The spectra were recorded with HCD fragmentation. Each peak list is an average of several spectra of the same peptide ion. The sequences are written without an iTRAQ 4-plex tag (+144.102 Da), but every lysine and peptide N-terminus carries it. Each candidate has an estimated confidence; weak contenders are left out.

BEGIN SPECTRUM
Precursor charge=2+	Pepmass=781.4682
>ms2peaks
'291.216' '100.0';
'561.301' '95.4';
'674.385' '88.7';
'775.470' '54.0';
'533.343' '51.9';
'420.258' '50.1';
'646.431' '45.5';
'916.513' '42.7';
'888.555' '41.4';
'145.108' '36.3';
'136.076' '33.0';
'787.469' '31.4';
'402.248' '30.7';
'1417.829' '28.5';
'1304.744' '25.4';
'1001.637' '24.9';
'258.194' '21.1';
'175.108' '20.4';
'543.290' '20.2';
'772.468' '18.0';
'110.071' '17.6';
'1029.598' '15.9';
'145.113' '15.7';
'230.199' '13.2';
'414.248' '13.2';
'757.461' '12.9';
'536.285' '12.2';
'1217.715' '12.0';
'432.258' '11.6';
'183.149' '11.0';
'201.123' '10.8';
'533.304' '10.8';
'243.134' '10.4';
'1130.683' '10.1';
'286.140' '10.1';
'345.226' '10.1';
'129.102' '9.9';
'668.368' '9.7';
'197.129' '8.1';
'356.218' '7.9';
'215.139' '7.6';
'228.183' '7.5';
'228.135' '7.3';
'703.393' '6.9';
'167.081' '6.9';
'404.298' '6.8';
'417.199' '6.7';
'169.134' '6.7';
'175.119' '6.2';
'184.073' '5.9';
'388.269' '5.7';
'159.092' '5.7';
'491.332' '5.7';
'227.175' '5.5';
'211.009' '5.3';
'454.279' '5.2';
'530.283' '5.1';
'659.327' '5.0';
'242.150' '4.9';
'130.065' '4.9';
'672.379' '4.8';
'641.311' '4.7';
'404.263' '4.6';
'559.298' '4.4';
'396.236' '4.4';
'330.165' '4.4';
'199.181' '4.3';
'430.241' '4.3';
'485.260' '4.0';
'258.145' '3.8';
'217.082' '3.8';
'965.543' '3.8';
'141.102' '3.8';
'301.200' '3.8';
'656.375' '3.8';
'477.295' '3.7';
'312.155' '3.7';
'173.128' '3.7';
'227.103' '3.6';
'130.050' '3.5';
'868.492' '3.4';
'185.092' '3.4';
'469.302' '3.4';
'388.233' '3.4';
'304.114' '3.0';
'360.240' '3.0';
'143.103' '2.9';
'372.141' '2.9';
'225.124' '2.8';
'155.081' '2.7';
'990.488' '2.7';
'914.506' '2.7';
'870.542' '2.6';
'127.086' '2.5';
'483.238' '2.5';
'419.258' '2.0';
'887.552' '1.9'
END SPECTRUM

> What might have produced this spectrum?
LSSELIELLEK
ID confidence: 99%

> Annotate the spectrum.
m/z 145.108: intact tag
m/z 199.181: LI-CO internal
m/z 215.139: EL-CO internal
m/z 217.082: SE internal
m/z 225.124: EL-H2O internal
m/z 227.175: LI internal
m/z 230.199: a1
m/z 243.134: EL internal
m/z 258.194: b1
m/z 291.216: y1
m/z 304.114: SSE internal
m/z 312.155: SEL-H2O internal
m/z 330.165: SEL internal
m/z 345.226: b2
m/z 356.218: ELI internal
m/z 402.248: y2-H2O
m/z 404.263: a3
m/z 414.248: b3-H2O
m/z 417.199: SSEL internal
m/z 420.258: y2
m/z 432.258: b3
m/z 469.302: LIEL internal
m/z 485.260: ELIE internal
m/z 533.304: a4
m/z 533.343: y3
m/z 543.290: b4-H2O
m/z 561.301: b4
m/z 646.431: y4
m/z 656.375: b5-H2O
m/z 674.385: b5
m/z 757.461: y5-H2O
m/z 772.468: parent-H2O^2+
m/z 775.470: y5
m/z 787.469: b6
m/z 870.542: y6-H2O
m/z 888.555: y6
m/z 916.513: b7
m/z 1001.637: y7
m/z 1029.598: b8
m/z 1130.683: y8
m/z 1217.715: y9
m/z 1304.744: y10

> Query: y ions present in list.
y1, y2, y3, y4, y5, y6, y7, y8, y9 and y10.

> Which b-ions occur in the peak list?
b1, b2, b3, b4, b5, b6, b7 and b8.

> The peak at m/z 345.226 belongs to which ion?
It is b2 at m/z 345.226: the first 2 residues (LS), charge 1+.